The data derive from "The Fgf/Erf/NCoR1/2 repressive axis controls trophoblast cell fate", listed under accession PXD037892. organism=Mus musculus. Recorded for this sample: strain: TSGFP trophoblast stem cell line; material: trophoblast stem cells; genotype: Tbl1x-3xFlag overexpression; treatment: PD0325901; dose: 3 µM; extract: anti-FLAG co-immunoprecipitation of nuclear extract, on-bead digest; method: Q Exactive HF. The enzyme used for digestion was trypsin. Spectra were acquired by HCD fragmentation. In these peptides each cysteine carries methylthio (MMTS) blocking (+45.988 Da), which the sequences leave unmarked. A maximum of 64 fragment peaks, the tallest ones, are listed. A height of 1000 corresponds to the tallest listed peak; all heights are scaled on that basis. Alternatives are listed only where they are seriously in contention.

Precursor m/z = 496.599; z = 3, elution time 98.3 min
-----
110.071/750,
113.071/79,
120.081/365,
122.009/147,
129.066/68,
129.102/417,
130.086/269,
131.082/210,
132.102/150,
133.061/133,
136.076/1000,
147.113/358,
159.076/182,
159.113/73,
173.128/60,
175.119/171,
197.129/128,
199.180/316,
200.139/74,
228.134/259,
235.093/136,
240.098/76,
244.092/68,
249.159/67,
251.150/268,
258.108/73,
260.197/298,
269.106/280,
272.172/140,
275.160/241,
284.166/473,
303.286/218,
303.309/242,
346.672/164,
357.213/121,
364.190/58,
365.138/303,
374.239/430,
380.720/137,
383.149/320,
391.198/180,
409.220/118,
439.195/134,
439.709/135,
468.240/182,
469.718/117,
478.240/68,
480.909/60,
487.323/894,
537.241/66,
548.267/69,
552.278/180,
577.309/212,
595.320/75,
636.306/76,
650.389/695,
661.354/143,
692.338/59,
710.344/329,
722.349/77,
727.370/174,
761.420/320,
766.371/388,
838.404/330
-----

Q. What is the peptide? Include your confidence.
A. GTLHSVDQYLNIK (confidence 99%)

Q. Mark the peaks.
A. 110.071 H immonium, 129.102 y1-H2O+, 130.086 y1-NH3+, 131.082 a2+, 136.076 Y immonium, 147.113 y1+, 159.076 b2+, 200.139 internal-LN-CO, 228.134 internal-LN, 244.092 internal-DQ, 251.150 internal-LH, 260.197 y2+, 346.672 b7-H2O++, 357.213 y3-NH3+, 374.239 y3+, 391.198 internal-YLN, 409.220 b4+, 439.195 internal-HSVD, 478.240 b5-H2O+, 487.323 y4+, 577.309 b6-H2O+, 595.320 b6+, 650.389 y5+, 692.338 b7-H2O+, 710.344 b7+, 761.420 y6-NH3+, 838.404 b8+

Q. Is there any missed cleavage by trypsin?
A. No missed cleavages.

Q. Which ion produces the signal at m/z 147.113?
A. Ion y1+ is the peak at m/z 147.113: the last residue (K), charge 1+.

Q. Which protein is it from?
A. U6 snRNA-associated Sm-like protein LSm2 (Lsm2, O35900), residues 27 to 39.

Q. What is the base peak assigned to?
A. Ion Y immonium is the peak at m/z 136.076: the immonium ion of tyrosine.